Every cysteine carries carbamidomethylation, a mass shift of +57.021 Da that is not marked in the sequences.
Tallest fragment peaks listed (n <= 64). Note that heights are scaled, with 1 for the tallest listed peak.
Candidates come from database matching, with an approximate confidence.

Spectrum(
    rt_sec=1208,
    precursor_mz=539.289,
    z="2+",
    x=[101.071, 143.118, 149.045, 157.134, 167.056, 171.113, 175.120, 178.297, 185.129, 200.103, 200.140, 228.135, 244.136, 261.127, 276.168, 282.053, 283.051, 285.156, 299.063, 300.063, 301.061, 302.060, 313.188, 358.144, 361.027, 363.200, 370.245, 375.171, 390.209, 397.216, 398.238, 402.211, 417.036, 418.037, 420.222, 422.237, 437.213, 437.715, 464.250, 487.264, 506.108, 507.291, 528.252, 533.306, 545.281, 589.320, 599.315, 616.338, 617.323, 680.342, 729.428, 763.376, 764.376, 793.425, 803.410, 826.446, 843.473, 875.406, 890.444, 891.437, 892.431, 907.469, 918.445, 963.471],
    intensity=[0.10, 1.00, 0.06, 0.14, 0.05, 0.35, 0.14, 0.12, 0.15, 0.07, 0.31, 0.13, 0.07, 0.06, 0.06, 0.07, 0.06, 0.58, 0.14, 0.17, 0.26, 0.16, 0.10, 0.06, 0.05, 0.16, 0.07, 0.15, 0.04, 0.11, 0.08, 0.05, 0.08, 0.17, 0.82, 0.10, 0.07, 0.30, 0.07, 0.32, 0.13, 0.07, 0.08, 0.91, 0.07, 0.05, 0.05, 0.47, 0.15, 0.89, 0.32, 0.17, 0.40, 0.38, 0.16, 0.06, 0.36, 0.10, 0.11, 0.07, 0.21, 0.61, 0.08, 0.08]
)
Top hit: GINLM[Oxidation]IGSTR
Match confidence: 99%
Mods: oxidation on M5
Molecular formula: C44H80N14O15S
Calculated monoisotopic mass: 1076.5648 Da
Intensity explained: 60%
Cleavages seen: 8 of 9
Protein match: ATP-dependent RNA helicase A (DHX9, Q08211)
Protein positions: 1145-1154
Species: Homo sapiens
Neutral mass: 1076.563 Da
Cleavage: one end was not made by the enzyme
Assigned peaks: 143.12 -> a2, 171.11 -> b2, 175.12 -> y1, 200.14 -> int IN-CO, 228.14 -> int IN, 261.13 -> int LM[Oxidation], 276.17 -> y2, 285.16 -> b3, 363.20 -> y3, 370.25 -> a4, 375.17 -> int NLM[Oxidation], 397.22 -> y7++, 398.24 -> b4, 402.21 -> y4-H2O, 420.22 -> y4, 507.29 -> precursor-CH4SO++, 528.25 -> b5-NH3, 533.31 -> y5, 545.28 -> b5, 680.34 -> y6, 729.43 -> y7-CH4SO, 793.43 -> y7, 843.47 -> y8-CH4SO, 890.44 -> y8-NH3, 907.47 -> y8

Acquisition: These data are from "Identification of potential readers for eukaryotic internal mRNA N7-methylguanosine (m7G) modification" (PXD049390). This one is from Homo sapiens. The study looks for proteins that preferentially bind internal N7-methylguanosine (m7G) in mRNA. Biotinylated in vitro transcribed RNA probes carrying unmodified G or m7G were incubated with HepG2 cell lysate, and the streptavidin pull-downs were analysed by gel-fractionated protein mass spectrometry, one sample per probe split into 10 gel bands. Conditions of this sample: strain: HepG2; material: cell lysate; extract: biotinylated RNA probe streptavidin pull-down; fraction: gel band 02. Cleaved with trypsin. The spectra were recorded on Orbitrap Fusion Lumos.